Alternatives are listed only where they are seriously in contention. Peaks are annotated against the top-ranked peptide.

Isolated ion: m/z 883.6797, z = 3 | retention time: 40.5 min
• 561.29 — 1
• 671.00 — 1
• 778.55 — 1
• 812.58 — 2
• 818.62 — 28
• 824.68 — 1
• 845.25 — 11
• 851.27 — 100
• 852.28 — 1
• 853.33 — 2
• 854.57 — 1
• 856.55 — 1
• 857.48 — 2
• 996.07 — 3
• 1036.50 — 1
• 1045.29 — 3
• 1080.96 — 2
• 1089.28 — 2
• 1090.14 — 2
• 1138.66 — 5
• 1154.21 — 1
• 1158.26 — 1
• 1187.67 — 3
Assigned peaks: b20++ 1187.67, b17-H3PO4++ 996.07, b20-H3PO4++ 1138.66, precursor-H3PO4+++ 851.27
Candidates:
  AFDFEKDDKDLS(ph)GS(ph)EEDVADEK - probable, 90%
Formula: C105H159N25O51P2
Precursor mass error: +3.0 ppm
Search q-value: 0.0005
Source protein: Synaptonemal complex protein 3 (Sycp3, P70281)
Location: 44-65
Taxon: Mus musculus
Observed mass: 2648.017 Da
Stretches of unproven order: A1-D20, E21-K22

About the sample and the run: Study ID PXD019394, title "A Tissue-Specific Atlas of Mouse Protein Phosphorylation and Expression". Biological source: Mus musculus. The sample: run type: fraction series; material: testis; extract: phosphopeptides, SCX-IMAC enrichment; fraction: 10. The proteins were cleaved with trypsin. Data were collected with CID fragmentation on LTQ Orbitrap. MS2 resolution: low (0.5 m/z tolerance).